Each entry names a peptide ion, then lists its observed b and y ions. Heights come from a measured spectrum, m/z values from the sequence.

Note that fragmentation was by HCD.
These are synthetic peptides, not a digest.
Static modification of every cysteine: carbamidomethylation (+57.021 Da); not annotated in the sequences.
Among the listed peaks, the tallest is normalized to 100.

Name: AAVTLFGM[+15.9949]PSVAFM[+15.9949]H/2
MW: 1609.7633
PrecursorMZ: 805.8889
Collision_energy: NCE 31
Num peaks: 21
143.081 12 b2
156.077 45 y1
242.150 23 b3
303.112 22 y2
343.198 36 b4
450.181 22 y3
456.282 14 b5
521.218 37 y4
578.252 7 y10^2
603.350 6 b6
620.286 10 y5
660.372 5 b7
685.318 3 y12^2
707.318 5 y6
804.371 100 y7
807.407 5 b8
951.406 10 y8
1008.428 51 y9
1155.496 54 y10
1268.580 10 y11
1369.628 9 y12

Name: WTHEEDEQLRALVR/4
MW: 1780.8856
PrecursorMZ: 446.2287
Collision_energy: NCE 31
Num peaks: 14
175.119 16 y1
274.187 4 y2
307.708 6 y5^2
364.250 13 y6^2
387.271 3 y3
428.280 24 y7^2
458.309 9 y4
492.801 46 y8^2
498.927 49 y12^3
532.609 70 y13^3
550.315 45 y9^2
614.836 43 y10^2
679.357 100 y11^2
747.887 3 y12^2

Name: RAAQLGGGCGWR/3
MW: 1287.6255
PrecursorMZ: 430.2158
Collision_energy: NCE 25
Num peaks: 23
175.119 6 y1
214.124 11 b4^2
270.666 9 b5^2
289.629 10 y4^2
299.183 13 b3
318.140 6 y5^2
327.688 3 b7^2
346.650 6 y6^2
356.198 1 b8^2
361.198 3 y2
375.161 7 y7^2
418.220 29 y3
427.241 100 b4
431.703 3 y8^2
540.325 15 b5
578.250 14 y4
597.347 13 b6
635.272 15 y5
654.368 5 b7
692.293 39 y6
711.390 4 b8
749.315 59 y7
862.399 6 y8

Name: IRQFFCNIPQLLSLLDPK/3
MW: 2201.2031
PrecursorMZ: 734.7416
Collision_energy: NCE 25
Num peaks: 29
147.113 2 y1
244.166 27 y2
270.192 1 b2
346.698 1 b5^2
359.193 4 y3
426.713 4 b6^2
472.277 2 y4
483.734 23 b7^2
540.276 35 b8^2
545.319 5 b4
562.340 66 y10^2
585.361 3 y5
588.803 1 b9^2
618.882 2 y11^2
652.832 8 b10^2
672.393 16 y6
692.388 11 b5
709.374 9 b11^2
765.916 2 b12^2
785.477 15 y7
809.432 2 b13^2
852.419 6 b6
898.561 12 y8
966.461 45 b7
980.030 1 b16^2
1026.619 5 y9
1079.546 52 b8
1123.672 100 y10
1176.598 7 b9

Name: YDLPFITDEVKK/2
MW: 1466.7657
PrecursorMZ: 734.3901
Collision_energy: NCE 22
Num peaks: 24
147.113 6 y1
275.208 4 y2
279.098 40 b2
374.276 2 y3
392.182 33 b3
489.234 4 b4
503.319 6 y4
538.803 100 y9^2
595.345 96 y10^2
618.346 4 y5
636.303 5 b5
652.858 6 y11^2
719.393 21 y6
749.387 7 b6
832.477 10 y7
850.435 1 b7
965.461 3 b8
979.546 10 y8
1076.599 83 y9
1094.504 1 b9
1189.683 4 y10
1193.573 4 b10
1304.710 1 y11
1321.667 2 b11

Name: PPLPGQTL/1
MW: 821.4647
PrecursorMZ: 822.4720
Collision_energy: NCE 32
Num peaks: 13
132.102 1 y1
195.113 6 b2
233.150 2 y2
308.197 23 b3
361.208 3 y3
405.250 6 b4
418.230 1 y4
462.271 4 b5
515.282 100 y5
590.330 10 b6
628.366 10 y6
691.377 5 b7
725.419 11 y7

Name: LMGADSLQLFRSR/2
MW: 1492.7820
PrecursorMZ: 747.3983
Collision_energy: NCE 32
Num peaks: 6
175.119 19 y1
503.793 100 y8^2
561.307 6 y9^2
625.336 12 y11^2
690.856 12 y12^2
1232.646 19 b11

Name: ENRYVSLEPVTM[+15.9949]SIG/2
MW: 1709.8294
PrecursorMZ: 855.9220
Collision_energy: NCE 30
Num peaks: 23
189.123 3 y2
276.155 1 y3
400.194 4 b3
423.191 4 y4
496.246 4 b8^2
524.238 6 y5
544.772 6 b9^2
563.257 4 b4
594.306 4 b10^2
644.830 6 b11^2
662.326 20 b5
718.348 2 b12^2
720.360 24 y7
749.358 5 b6
761.864 3 b13^2
849.402 3 y8
862.442 25 b7
991.484 100 b8
1088.537 2 b9
1187.605 43 b10
1288.653 11 b11
1435.689 3 b12
1522.721 2 b13

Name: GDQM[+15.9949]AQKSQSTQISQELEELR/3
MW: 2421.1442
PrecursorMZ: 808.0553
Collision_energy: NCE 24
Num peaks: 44
173.056 2 b2
175.119 9 y1
288.203 7 y2
301.114 6 b3
417.246 10 y3
431.690 2 b8^2
448.150 10 b4
458.740 2 y7^2
495.719 5 b9^2
502.256 4 y8^2
519.187 7 b5
539.235 5 b10^2
546.288 17 y4
558.798 6 y9^2
589.759 8 b11^2
622.828 4 y10^2
647.245 11 b6
653.788 31 b12^2
659.372 26 y5
673.352 3 y11^2
710.330 25 b13^2
753.846 6 b14^2
775.340 5 b7
788.415 28 y6
817.876 2 b15^2
862.372 5 b8
882.397 9 b16^2
888.460 6 y15^2
916.473 24 y7
938.939 3 b17^2
952.490 5 y16^2
988.008 11 y17^2
990.431 14 b9
1003.505 100 y8
1061.526 7 y18^2
1077.463 5 b10
1116.589 33 y9
1125.555 3 y19^2
1178.511 6 b11
1244.648 11 y10
1306.569 6 b12
1345.696 3 y11
1419.653 4 b13
1432.728 4 y12

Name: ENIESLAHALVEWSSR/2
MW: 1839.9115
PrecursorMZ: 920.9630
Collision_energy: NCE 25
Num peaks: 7
664.305 33 y5
763.373 33 y6
876.457 67 y7
894.432 33 b8
947.495 67 y8
1084.553 100 y9
1155.591 33 y10

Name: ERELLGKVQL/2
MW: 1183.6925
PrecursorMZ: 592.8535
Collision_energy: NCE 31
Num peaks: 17
132.102 3 y1
260.160 38 y2
286.151 5 b2
359.229 9 y3
413.743 5 b7^2
415.194 4 b3
463.277 41 b8^2
487.324 3 y4
527.306 40 b9^2
528.278 9 b4
528.332 10 y9^2
544.345 9 y5
641.362 47 b5
657.429 5 y6
698.383 46 b6
826.478 100 b7
925.547 76 b8

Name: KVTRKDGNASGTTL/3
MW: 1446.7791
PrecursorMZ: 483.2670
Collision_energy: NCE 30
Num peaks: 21
132.102 87 y1
228.171 3 b2
233.150 55 y2
364.724 3 b6^2
391.219 2 y4
450.257 4 b8^2
485.319 3 b4
485.775 12 b9^2
529.291 18 b10^2
549.288 11 y6
557.802 39 b11^2
560.291 1 y11^2
608.326 100 b12^2
610.815 2 y12^2
613.414 2 b5
658.849 89 b13^2
728.441 3 b6
785.463 1 b7
899.506 1 b8
1057.575 1 b10
1114.596 1 b11

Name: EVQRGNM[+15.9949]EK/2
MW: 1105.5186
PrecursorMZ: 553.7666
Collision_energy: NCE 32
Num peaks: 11
147.113 100 y1
229.118 15 b2
276.155 21 y2
423.191 13 y3
489.245 21 y8^2
594.255 15 y5
684.342 49 b6
750.356 13 y6
831.378 21 b7
878.415 28 y7
960.420 31 b8

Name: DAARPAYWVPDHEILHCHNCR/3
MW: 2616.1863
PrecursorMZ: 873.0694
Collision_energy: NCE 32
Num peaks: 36
175.119 13 y1
187.071 11 b2
258.108 10 b3
335.150 6 y2
414.210 18 b4
442.174 18 y6^2
449.193 11 y3
466.225 5 b8^2
498.716 8 y7^2
555.258 16 y8^2
582.299 5 b6
586.251 27 y4
619.779 11 y9^2
688.309 67 y10^2
690.328 19 b12^2
745.363 32 b7
746.282 51 y5
754.849 67 b13^2
794.349 44 y12^2
811.392 35 b14^2
843.883 6 y13^2
867.934 11 b15^2
883.341 85 y6
931.442 32 b8
936.463 9 b16^2
996.425 65 y7
1030.510 100 b9
1102.499 13 y17^2
1109.509 38 y8
1127.563 6 b10
1238.552 20 y9
1242.590 60 b11
1375.611 8 y10
1379.649 6 b12
1508.692 8 b13
1587.690 17 y12